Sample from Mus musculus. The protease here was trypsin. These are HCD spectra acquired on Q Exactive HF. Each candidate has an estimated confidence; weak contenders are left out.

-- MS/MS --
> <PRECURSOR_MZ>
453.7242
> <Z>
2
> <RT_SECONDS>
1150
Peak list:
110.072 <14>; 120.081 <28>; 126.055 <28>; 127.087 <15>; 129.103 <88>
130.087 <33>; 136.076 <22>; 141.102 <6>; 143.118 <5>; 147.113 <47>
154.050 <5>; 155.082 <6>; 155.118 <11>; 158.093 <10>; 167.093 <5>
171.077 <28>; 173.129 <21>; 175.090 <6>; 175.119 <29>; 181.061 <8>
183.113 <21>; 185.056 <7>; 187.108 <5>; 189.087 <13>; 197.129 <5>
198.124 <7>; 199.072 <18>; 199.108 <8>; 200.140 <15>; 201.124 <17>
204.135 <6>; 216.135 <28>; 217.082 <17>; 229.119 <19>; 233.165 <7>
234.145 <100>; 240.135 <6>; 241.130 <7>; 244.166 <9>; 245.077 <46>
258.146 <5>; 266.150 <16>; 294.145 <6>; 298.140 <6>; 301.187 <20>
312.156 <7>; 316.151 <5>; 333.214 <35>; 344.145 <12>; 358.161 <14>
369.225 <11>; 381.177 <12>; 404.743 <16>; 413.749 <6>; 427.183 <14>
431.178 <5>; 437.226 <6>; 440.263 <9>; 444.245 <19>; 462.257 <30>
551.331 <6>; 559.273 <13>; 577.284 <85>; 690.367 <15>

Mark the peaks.
y1 +K: 147.113
y2 +S: 234.145
y3 +V: 333.214
y4 +E: 462.257
y5 +D: 577.284
y6 +L: 690.367
b2 +ES: 217.082
y1-H2O: 129.103
y1-NH3: 130.087
y2-H2O: 216.135
y4-H2O: 444.245
y5-H2O: 559.273
b2-H2O: 199.072
b3-H2O: 312.156
b4-H2O: 427.183
a2: 189.087
int. SL-CO: 173.129
int. SL-H2O: 183.113
int. VS: 187.108
int. SL: 201.124
int. LD: 229.119
int. DE: 245.077
int. SLD-H2O: 298.140
int. SLD: 316.151
int. DEV: 344.145
int. LDE: 358.161
int. DEVS: 431.178

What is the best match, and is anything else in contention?
ESLDEVSK
Probability correct: 0.99
Could also be: -

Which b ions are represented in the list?
b2.

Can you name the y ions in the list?
y1, y2, y3, y4, y5 and y6.

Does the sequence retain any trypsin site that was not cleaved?
Zero.

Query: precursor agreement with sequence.
The deviation from the calculated m/z of 453.7244 is -0.4 ppm.